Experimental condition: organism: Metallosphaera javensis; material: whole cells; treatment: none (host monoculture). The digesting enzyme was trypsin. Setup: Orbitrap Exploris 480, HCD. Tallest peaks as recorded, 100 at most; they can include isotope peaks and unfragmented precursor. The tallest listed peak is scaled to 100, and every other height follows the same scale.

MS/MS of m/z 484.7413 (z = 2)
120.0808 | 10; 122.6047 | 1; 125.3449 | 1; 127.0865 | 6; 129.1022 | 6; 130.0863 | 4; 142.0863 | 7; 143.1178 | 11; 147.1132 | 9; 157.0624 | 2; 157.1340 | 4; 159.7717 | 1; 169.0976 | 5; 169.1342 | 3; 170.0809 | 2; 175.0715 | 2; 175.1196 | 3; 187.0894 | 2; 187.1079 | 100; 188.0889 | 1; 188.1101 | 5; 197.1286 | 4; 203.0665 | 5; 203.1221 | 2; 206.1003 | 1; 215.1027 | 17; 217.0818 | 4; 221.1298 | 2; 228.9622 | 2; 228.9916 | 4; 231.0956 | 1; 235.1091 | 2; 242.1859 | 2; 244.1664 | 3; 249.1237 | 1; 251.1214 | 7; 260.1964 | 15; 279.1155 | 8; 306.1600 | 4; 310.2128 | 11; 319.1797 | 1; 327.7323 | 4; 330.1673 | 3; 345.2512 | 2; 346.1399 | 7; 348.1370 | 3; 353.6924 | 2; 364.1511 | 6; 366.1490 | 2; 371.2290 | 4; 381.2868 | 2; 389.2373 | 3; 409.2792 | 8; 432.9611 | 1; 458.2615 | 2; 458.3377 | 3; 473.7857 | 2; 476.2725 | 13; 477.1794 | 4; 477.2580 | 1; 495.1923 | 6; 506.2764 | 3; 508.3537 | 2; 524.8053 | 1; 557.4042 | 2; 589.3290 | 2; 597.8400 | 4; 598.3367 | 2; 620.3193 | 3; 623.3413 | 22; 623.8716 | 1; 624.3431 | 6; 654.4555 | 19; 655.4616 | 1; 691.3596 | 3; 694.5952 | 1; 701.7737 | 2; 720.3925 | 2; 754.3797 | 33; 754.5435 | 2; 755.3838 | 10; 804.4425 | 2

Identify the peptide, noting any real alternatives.
DVMFSELK
Match confidence: very high

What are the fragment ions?
y1 at 147.1132; y2 at 260.1964; y3 at 389.2373; y4 at 476.2725; y5 at 623.3413; y6 at 754.3797; b2 at 215.1027; b3 at 346.1399; y1-H2O at 129.1022; y1-NH3 at 130.0863; y2-H2O at 242.1859; y3-H2O at 371.2290; y4-H2O at 458.2615; a2 at 187.1079; internal SE at 217.0818; internal FS at 235.1091; internal MF-CO at 251.1214; internal MF at 279.1155; internal SEL at 330.1673; internal MFS-H2O at 348.1370; internal FSE at 364.1511; internal MFS at 366.1490; internal MFSE at 495.1923; F immonium at 120.0808; a2 isotope at 188.1101; y5 isotope at 624.3431; y6 isotope at 755.3838